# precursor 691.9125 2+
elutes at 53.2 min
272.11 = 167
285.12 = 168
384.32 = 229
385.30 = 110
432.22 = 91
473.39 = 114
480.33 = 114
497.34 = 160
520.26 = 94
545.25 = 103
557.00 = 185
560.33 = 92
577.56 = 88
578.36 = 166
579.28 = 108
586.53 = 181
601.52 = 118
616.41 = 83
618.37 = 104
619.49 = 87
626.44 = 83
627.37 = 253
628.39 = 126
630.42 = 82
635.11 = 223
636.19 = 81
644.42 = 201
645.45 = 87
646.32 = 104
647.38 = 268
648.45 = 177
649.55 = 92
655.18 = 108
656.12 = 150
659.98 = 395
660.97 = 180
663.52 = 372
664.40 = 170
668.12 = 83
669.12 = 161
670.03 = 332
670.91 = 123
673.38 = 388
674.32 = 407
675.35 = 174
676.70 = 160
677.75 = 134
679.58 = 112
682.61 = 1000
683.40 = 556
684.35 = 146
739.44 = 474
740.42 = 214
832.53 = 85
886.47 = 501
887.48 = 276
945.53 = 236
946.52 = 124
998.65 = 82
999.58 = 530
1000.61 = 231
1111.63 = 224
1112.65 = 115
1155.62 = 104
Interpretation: NLGVIFGPSLIRP, very high
Modified residues: none
Molecular formula: C65H107N17O16
Precursor mass error: +1.6 ppm
Share of listed intensity explained: 38%
Backbone bonds with an ion: 8 of 12
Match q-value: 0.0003
Observed mass: 1381.810 Da
Termini: one end was not made by the enzyme
Order not shown by the fragments: G7-L10, R12-P13
What each peak is:
272.11 y2
285.12 b3
384.32 b4
385.30 y3
480.33 y4-H2O or b5-NH3
497.34 b5
578.36 y11++
616.41 a6
627.37 b6-NH3
628.39 b6-NH3 M+1
635.11 y12++
644.42 b6
645.45 b6 M+1
739.44 y7
740.42 y7 M+1
886.47 y8
887.48 y8 M+1
998.65 b10
999.58 y9
1000.61 y9 M+1
1111.63 b11
1112.65 b11 M+1
1155.62 y11

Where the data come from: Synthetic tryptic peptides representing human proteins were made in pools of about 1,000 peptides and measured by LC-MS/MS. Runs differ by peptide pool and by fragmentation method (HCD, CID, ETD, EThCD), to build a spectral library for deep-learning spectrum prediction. Experimental condition: run type: standard; material: synthetic tryptic peptide pool. The measurements used Orbitrap Fusion ETD as the mass spectrometer and CID for fragmentation. Expect fragment mass errors of up to 0.5 m/z. No biological sample was used; the peptides were synthesised.